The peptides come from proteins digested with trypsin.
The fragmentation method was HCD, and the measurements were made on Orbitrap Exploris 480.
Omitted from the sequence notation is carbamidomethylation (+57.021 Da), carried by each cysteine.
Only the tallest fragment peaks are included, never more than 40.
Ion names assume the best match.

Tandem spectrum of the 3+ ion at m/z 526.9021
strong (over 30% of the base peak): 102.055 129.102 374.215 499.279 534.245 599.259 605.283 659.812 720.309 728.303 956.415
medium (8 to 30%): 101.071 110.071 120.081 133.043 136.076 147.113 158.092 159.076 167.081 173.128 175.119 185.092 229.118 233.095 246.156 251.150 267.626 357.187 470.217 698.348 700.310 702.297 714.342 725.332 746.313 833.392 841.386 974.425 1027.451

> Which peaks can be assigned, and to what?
{"y(1)": 175.12, "y(2)": 246.16, "y(3)": 374.22, "y(4)": 534.25, "y(4)²⁺": 267.63, "y(5)": 605.28, "y(6)": 720.31, "y(7)": 833.39, "y(11)²⁺": 659.81, "y(12)²⁺": 725.33, "b(6)": 746.31, "b(8)": 974.43, "y(1)-NH3": 158.09, "y(3)-NH3": 357.19, "y(6)-H2O": 702.30, "b(4)-H2O": 470.22, "b(5)-H2O": 599.26, "b(6)-H2O": 728.30, "b(7)-H2O": 841.39, "b(8)-H2O": 956.42, "b(9)-H2O": 1027.45, "a(1)": 102.06, "a(2)": 233.10, "int LD": 229.12, "imm(Q)": 101.07, "imm(C(cam))": 133.04}

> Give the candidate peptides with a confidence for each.
1) EMAREELDACQAR | fairly confident

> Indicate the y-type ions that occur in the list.
y1, y2, y3, y4, y5, y6, y7, y11 and y12.

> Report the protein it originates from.
Peptide chain release factor 1 (prfA, A0A412XTP8, Bacteroides intestinalis), residues 81 to 93.

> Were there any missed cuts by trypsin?
1, on the C-terminal side of R4.